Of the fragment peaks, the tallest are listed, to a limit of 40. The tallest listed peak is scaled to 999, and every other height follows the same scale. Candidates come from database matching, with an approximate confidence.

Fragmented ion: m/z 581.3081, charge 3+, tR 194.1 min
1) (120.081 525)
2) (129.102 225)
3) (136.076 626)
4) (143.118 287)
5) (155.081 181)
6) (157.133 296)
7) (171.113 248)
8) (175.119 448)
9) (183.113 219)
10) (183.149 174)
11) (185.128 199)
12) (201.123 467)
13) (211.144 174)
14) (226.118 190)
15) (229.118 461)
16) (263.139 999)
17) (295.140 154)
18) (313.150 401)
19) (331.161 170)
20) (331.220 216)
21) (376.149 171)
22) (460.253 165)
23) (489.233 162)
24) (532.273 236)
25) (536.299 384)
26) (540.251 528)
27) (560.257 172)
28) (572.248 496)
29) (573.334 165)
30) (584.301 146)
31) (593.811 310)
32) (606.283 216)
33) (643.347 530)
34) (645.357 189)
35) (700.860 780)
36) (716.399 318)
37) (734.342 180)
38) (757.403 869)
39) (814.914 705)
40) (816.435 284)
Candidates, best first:
1. LDLDVDAIQAELDRR	very strong
Modified residues: none
Formula: C73H124N22O27
Intensity explained: 38%
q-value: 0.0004
Observed mass: 1740.902 Da
Fragment ions:
y13++: 757.40
y12++: 700.86
y14++: 814.91
y11++: 643.35
a2: 201.12
b2: 229.12
y1: 175.12
y9++: 536.30
y10++: 593.81
y2: 331.22

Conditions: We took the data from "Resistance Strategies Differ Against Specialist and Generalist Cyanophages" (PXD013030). The sample: organism: Synechococcus; treatment: uninfected. Digest: trypsin. The fragmentation method was HCD, and the measurements were made on Q Exactive.